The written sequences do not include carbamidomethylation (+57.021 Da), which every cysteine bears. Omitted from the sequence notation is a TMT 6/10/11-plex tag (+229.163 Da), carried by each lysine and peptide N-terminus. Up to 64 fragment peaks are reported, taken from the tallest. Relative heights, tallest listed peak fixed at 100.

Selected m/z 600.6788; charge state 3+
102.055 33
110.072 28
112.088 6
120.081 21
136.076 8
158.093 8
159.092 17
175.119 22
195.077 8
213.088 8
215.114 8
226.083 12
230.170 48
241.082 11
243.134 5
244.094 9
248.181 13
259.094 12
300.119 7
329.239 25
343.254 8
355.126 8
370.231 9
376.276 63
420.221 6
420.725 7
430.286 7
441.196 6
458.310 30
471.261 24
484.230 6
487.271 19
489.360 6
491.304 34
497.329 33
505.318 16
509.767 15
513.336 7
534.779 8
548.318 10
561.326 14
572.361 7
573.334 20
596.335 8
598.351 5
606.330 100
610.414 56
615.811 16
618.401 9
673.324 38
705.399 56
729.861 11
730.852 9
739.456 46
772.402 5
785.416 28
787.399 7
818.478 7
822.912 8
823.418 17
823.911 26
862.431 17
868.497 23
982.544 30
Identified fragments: 102.055: immonium E; 230.170: cleaved tag; 329.239: b1; 376.276: y1; 491.304: y2; 497.329: b3; 606.330: y3; 610.414: b4; 705.399: y4; 739.456: b5; 818.478: y5; 868.497: b6; 982.544: b7
Possible peptides: {"VPAIEENLVDDK": "99%"}
Chemical formula: C74[13C]8H136N16[15N]2O26; Calculated mass: 1799.0082 Da; Bonds covered: 10 of 11; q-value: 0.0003; Protein: CREB-regulated transcription coactivator 2 (Crtc2, Q3LRZ1); Location: 213-224; Observed mass: 1799.015 Da; Stretches of unproven order: P2-A3
Probable co-eluting peptide: LSMWDRPDDLIGR [z=3] - 175.119: y1; 430.286: b2; 458.310: y4; 561.326: b3; 573.334: y5; 785.416: y7; 862.431: b5

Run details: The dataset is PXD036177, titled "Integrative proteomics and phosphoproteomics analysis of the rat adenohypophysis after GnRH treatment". In terms of species, the sample is from Rattus norvegicus. The sample: material: adenohypophysis; multiplexed conditions: negative control and GnRH (gonadorelin) treated. Digestion protease: trypsin. Instrument: Q Exactive HF, HCD.